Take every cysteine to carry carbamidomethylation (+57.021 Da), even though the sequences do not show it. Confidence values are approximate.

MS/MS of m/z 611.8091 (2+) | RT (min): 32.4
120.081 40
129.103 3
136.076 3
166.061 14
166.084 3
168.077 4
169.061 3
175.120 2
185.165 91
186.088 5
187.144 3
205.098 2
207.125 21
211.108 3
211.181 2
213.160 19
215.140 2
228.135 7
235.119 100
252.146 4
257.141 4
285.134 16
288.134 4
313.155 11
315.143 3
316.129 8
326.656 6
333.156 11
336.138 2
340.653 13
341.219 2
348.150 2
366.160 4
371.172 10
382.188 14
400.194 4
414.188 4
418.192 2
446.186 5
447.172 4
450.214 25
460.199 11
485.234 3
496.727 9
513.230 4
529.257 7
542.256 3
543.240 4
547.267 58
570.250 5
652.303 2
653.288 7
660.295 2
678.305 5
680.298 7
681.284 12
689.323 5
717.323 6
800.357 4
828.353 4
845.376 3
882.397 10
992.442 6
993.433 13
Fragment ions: 166.084 is y1 +F, 313.155 is y2 +F, 450.214 is y3 +H, 547.267 is y4 +P, 678.305 is y5 +M, 882.397 is y7 +GF, 213.160 is b2 +LV, 341.219 is b3 +Q, 529.257 is y4-H2O, 993.433 is y8-NH3, 185.165 is a2, 186.088 is int. QG, 205.098 is int. GF, 207.125 is int. PH-CO, 228.135 is int. VQ, 235.119 is int. PH, 257.141 is int. HF-CO, 285.134 is int. HF, 333.156 is int. QGF, 336.138 is int. GFM, 366.160 is int. MPH, 382.188 is int. PHF, 513.230 is int. FMPH, 120.081 is imm(F)
Putative peptide: LVQGFMPHFF (prob. 0.99)
PTMs: none; Formula: C61H83N13O12S; Calculated monoisotopic mass: 1221.6005 Da; Bond coverage: 7 of 9; Protein match: Plasminogen activator inhibitor 1 (SERPINE1, P05121); Neutral mass: 1221.604 Da; Order taken from the database: L1-V2, G4-F5

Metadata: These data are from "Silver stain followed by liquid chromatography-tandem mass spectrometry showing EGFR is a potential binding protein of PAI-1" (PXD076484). Sample: Homo sapiens. Sample details: strain: Panc-1; material: pancreatic ductal adenocarcinoma cells; treatment: pull-down with bait Flag-PAI-1; extract: anti-Flag immunoprecipitate. The sample was digested using trypsin. Recorded with HCD fragmentation (instrument: Q Exactive Plus).